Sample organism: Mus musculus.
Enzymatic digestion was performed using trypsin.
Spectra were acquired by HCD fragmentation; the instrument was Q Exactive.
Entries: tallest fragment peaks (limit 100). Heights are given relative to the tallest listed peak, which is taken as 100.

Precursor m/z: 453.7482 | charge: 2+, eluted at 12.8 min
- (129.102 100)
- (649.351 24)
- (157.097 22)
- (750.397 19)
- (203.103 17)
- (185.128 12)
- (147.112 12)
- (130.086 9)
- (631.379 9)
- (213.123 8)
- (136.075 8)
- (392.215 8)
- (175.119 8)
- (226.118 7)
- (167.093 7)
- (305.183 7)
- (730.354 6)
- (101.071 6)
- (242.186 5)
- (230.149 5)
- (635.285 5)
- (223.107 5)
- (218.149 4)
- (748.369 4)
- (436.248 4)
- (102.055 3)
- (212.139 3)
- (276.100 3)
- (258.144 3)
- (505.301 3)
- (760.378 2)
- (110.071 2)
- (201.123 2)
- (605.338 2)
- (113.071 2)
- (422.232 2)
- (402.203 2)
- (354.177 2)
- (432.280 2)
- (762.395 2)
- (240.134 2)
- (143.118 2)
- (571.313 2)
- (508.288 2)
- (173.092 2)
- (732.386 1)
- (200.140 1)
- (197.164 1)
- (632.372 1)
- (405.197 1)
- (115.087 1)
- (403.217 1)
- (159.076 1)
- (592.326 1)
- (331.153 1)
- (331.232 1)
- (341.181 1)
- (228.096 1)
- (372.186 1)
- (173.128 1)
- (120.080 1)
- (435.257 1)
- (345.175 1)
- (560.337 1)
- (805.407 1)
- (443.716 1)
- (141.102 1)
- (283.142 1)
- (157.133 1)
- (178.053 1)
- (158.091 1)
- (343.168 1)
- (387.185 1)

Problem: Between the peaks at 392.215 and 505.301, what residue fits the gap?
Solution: For a gap of 113.086, the match is leucine or isoleucine (L/I), with residue mass 113.084.

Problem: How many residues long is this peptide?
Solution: A total of 9 residues.

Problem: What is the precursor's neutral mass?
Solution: 905.482 Da, i.e. (m/z − 1.00728) × 2.

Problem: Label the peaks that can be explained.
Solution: 129.102 -> a1, 130.086 -> y1-NH3, 147.112 -> y1, 157.097 -> b1, 159.076 -> TG internal, 200.140 -> y2-H2O, 201.123 -> y2-NH3, 218.149 -> y2, 230.149 -> a2, 240.134 -> b2-H2O, 258.144 -> b2, 305.183 -> y3, 345.175 -> GSLS internal, 392.215 -> y4, 402.203 -> b4, 505.301 -> y5, 592.326 -> y6, 649.351 -> y7, 732.386 -> y8-H2O, 750.397 -> y8, 760.378 -> b8

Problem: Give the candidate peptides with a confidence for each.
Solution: (cam)-VTGSLSSAK (confidence 90%)

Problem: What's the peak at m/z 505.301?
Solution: m/z 505.301 is y5: the last 5 residues (LSSAK), charge 1+.

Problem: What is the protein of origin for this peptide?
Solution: Flap endonuclease 1 (Fen1, P39749), residues 344 to 352.

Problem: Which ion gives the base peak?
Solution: The peak at m/z 129.102 is the ion a1, which here means the first residue (V), charge 1+, minus CO.

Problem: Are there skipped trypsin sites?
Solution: Count: 0.